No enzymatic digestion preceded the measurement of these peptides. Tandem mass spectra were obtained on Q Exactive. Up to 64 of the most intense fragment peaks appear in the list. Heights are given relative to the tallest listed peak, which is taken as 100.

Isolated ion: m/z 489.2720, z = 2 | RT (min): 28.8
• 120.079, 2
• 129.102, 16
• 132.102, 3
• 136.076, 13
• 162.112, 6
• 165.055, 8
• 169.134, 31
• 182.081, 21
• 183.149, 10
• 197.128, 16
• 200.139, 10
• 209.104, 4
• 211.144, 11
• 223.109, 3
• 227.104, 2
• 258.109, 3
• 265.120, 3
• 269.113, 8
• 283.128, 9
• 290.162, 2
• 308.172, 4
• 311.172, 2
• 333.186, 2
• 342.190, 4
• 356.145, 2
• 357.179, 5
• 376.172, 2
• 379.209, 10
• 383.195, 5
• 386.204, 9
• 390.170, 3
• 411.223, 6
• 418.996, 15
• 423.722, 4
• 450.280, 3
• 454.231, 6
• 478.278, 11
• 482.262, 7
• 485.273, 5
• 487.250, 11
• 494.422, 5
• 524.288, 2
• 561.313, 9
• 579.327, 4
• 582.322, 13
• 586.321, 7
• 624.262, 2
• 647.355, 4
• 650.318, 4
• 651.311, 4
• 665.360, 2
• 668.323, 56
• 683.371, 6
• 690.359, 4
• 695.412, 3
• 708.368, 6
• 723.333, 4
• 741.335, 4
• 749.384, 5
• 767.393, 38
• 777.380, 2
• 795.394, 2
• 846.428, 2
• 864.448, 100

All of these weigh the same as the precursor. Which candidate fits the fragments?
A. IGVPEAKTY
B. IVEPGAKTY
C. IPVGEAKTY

C, peptide IPVGEAKTY. Per candidate, the matched b and y ions number 7 for A, 7 for B and 9 for C.

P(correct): 99%
Assigned peaks: 864.448 = y8 | 668.323 = y6 | 767.393 = y7 | 169.134 = internal PV-CO | 182.081 = y1 | 197.128 = internal PV | 582.322 = internal PVGEAK | 136.076 = immonium Y | 211.144 = b2 | 200.139 = internal AK | 183.149 = a2 | 386.204 = internal GEAK | 283.128 = y2 | 482.262 = y4 | 454.231 = internal PVGEA | 411.223 = y3 | 357.179 = internal VGEA | 383.195 = internal PVGE | 749.384 = y7-H2O | 423.722 = y8-H2O++ | 650.318 = y6-H2O | 695.412 = b7 | 265.120 = y2-H2O | 258.109 = internal GEA | 846.428 = y8-H2O
Likely also present: HAVAVTESY, charge 2, m/z 488.74; its peaks: 209.104 = b2 | 269.113 = y2 | 308.172 = b3 | 379.209 = b4 | 478.278 = b5 | 579.327 = b6 | 708.368 = b7 | 795.394 = b8